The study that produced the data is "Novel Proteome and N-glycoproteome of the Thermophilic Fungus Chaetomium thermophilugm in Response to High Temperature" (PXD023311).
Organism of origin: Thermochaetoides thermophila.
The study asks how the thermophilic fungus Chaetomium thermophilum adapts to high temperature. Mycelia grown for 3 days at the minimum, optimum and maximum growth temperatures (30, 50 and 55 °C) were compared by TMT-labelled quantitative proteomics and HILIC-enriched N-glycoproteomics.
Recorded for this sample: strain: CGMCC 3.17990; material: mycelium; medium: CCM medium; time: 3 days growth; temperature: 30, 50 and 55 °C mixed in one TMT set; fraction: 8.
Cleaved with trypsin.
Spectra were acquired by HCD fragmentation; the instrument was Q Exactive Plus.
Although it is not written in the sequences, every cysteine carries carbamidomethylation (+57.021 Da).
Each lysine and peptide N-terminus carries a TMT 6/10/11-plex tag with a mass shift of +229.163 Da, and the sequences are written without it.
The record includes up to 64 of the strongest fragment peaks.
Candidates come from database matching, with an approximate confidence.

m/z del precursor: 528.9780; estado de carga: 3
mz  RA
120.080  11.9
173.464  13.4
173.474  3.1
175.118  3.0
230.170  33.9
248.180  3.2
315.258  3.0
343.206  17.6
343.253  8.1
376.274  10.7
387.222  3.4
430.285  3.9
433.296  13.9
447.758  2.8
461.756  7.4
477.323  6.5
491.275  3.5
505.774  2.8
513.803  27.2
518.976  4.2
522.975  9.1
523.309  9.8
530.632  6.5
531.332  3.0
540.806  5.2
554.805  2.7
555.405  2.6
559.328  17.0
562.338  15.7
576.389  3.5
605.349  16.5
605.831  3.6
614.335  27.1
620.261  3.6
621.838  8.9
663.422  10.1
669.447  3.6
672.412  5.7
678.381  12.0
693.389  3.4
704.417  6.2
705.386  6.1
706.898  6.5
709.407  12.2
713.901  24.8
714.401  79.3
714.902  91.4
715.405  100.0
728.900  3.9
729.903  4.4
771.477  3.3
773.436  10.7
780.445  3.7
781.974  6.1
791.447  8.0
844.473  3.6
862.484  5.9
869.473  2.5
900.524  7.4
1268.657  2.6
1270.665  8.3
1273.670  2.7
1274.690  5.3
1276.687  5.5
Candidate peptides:
- LSELVESVTK with a sodium ion in place of a proton (+21.982 Da) (unlocalised) (prob. 90%)
From protein: peptidylprolyl isomerase (CTHT_0030680, G0S447) | Location: 1138-1147 | Protein's organism: Chaetomium thermophilum | Neutral mass: 1583.912 Da
Ion assignments: 376.27: y1 +K, 477.32: y2 +T, 576.39: y3 +V, 663.42: y4 +S, 513.80: y7 2+ +LVE(+21.98), 621.84: y9 2+ +SE, 343.25: b1 +L, 430.29: b2 +S, 559.33: b3 +E, 672.41: b4 +L, 771.48: b5 +V, 315.26: a1, 531.33: a3, 522.98: parent-H2O 3+, 230.17: cleaved tag, 523.31: parent-H2O 3+ isotope